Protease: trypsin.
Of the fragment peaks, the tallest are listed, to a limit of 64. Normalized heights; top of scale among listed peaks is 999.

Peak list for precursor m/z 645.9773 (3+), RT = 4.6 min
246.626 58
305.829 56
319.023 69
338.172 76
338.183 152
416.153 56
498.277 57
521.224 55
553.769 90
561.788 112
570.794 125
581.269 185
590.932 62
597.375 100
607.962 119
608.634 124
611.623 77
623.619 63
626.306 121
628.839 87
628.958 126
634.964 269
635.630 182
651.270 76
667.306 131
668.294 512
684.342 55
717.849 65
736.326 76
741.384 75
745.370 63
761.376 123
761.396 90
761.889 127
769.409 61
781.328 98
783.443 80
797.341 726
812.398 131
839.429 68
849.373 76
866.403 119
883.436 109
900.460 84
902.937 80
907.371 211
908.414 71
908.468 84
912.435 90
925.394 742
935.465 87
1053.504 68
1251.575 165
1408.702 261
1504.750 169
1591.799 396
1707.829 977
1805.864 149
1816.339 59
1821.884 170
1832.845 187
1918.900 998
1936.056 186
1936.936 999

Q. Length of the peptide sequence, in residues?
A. The peptide is 16 residues long.

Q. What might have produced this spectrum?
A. NNDALRQAKQESNEYR, 0.99

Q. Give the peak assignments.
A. 338.183 y2, 581.269 y4, 668.294 y5, 797.341 y6, 925.394 y7, 1053.504 y8, 1408.702 y11, 761.396 y12++, 1707.829 y14, 1821.884 y15, 607.962 y15+++, 684.342 b6, 812.398 b7, 883.436 b8, 651.270 y5-NH3, 553.769 y9-H2O++, 1504.750 y12-NH3, 902.937 y15-NH3++, 667.306 b6-NH3, 866.403 b8-NH3, 561.788 b10-NH3++, 626.306 b11-NH3++